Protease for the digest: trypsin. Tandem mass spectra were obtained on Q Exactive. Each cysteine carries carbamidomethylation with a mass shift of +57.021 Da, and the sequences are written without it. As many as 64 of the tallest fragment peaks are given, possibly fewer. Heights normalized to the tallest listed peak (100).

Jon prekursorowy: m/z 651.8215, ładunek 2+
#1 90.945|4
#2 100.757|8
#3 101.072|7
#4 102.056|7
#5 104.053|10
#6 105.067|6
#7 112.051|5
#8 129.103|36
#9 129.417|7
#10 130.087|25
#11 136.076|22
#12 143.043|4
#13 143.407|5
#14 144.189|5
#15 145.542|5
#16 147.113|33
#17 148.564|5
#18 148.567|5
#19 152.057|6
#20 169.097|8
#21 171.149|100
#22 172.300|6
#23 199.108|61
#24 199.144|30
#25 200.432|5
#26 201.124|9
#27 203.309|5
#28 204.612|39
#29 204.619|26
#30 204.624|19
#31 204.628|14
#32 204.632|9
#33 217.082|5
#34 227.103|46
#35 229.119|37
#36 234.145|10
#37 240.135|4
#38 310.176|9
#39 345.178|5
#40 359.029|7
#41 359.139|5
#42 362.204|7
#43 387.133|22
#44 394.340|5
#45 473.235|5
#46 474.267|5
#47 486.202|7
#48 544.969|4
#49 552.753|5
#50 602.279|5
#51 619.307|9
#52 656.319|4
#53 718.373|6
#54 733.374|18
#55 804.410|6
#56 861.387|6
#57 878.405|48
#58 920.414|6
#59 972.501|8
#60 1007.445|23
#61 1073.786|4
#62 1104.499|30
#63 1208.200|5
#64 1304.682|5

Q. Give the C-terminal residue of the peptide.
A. K = lysine.

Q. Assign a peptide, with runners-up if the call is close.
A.
* VVPECVQEQSK - 99%

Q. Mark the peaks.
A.
| m/z | ion |
|---|---|
| 101.072 | Q immonium |
| 102.056 | E immonium |
| 129.103 | y_1-H2O |
| 130.087 | y_1-NH3 |
| 147.113 | y_1 |
| 171.149 | a_2 |
| 199.144 | b_2 |
| 234.145 | y_2 |
| 345.178 | y_3-NH3 |
| 362.204 | y_3 |
| 387.133 | internal PEC |
| 473.235 | y_4-H2O |
| 486.202 | internal VPEC |
| 552.753 | y_9^2+ |
| 619.307 | y_5 |
| 718.373 | y_6 |
| 878.405 | y_7 |
| 1007.445 | y_8 |
| 1104.499 | y_9 |

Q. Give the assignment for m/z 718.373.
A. The annotation at m/z 718.373 is y_6, which stands for the last 6 residues (VQEQSK), charge 1+.